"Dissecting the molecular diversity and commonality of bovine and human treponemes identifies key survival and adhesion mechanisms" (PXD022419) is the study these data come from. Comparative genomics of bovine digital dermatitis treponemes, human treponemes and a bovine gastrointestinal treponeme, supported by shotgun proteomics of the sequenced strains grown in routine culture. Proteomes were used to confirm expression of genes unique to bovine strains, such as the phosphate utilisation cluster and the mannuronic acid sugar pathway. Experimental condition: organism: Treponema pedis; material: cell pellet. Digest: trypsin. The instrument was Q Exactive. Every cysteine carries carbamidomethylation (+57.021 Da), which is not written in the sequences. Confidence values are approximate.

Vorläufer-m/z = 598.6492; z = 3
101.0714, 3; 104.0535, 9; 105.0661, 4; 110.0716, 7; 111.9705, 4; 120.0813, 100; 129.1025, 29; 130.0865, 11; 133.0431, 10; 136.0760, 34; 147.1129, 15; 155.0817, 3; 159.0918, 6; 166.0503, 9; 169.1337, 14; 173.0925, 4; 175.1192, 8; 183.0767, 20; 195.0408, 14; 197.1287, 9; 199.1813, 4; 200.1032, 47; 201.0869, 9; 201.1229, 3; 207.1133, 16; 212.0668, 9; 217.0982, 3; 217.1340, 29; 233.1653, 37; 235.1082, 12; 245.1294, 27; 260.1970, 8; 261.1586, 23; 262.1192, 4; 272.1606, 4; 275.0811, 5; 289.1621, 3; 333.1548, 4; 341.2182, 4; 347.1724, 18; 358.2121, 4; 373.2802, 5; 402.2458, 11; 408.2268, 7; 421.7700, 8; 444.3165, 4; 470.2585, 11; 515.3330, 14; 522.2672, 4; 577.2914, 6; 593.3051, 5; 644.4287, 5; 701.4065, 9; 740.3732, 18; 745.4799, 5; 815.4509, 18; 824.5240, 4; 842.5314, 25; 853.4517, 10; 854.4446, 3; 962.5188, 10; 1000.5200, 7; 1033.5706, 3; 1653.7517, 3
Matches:
1. AQFIMSCNPTSLAILK	99%
Formula: C79H132N20O23S2 | Calculated monoisotopic mass: 1792.9216 Da | Matched intensity: 43% | Cleavages seen: 9 of 15 | Source protein: Glycine dehydrogenase subunit 1 (gcvP1, S5ZVJ8) | Residues: 225-240 | Stretches of unproven order: A1-Q2, I4-N8, S11-L12
Marked peaks:
immonium Q 101.0714
immonium M 104.0535
immonium F 120.0813
y(1)-H2O 129.1025
y(1)-NH3 130.0865
immonium C(cam) 133.0431
y(1) 147.1129
b(2)-NH3 183.0767
b(2) 200.1032
y(2) 260.1970
int. SLA 272.1606
b(3) 347.1724
y(3) 373.2802
y(8)²⁺ 421.7700
y(4) 444.3165
int. PTSLA 470.2585
y(6) 644.4287
y(7) 745.4799
y(8)-H2O 824.5240
y(8) 842.5314
Further peaks fit a co-eluting peptide: VPFIFANFNK [z=2] - b(2) 197.1287, y(4) 522.2672, y(5) 593.3051, y(6) 740.3732, y(7) 853.4517, y(8) 1000.5200